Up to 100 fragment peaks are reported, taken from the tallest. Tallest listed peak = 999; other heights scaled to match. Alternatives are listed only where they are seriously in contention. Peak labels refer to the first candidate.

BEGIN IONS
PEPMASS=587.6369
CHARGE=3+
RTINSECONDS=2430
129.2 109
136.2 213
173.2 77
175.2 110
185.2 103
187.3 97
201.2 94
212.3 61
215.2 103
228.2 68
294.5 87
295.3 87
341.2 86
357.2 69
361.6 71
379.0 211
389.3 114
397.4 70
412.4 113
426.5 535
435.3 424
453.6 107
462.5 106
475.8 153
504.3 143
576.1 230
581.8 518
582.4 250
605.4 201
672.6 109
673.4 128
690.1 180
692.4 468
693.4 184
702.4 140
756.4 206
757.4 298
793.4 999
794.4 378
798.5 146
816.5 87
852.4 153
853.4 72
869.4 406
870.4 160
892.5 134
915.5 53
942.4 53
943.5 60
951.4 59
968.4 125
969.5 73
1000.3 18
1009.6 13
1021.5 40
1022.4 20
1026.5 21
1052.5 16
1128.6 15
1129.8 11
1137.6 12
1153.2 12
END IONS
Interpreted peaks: [(175.2, "y1+ +R"), (389.3, "y3+ +TI"), (504.3, "y4+ +D"), (605.4, "y5+ +T"), (692.4, "y6+ +S"), (793.4, "y7+ +T"), (397.4, "y7++"), (892.5, "y8+ +V"), (1021.5, "y9+ +E"), (869.4, "b7+"), (435.3, "b7++"), (968.4, "b8+ +V"), (673.4, "y12-H2O++"), (852.4, "b7-NH3+"), (426.5, "b7-H2O++"), (951.4, "b8-NH3+"), (475.8, "b8-H2O++"), (581.8, "prec-H2O+++"), (693.4, "y6+ isotope"), (794.4, "y7+ isotope"), (853.4, "b7-NH3+ isotope"), (870.4, "b7+ isotope"), (969.5, "b8+ isotope"), (1022.4, "y9+ isotope")]
Call: QLRMPNEVTSTDTIR
ID confidence: almost certain
Mods: none
Elemental formula: C72H125N23O26S
Calculated monoisotopic mass: 1759.8887 Da
Matched intensity: 60%
Order not shown by the fragments: Q1-N6, T13-I14

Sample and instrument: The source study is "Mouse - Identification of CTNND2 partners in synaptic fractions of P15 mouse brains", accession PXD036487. Source species: Mus musculus. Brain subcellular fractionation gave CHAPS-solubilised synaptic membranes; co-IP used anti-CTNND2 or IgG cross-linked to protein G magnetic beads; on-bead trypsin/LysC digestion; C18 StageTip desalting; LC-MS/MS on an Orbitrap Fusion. Conditions of this sample: strain: Swiss; material: brain synaptic membrane fraction; time: postnatal day 15. The digest was prepared with trypsin. Setup: Orbitrap Fusion, HCD. Fragment tolerance: 0.5 m/z.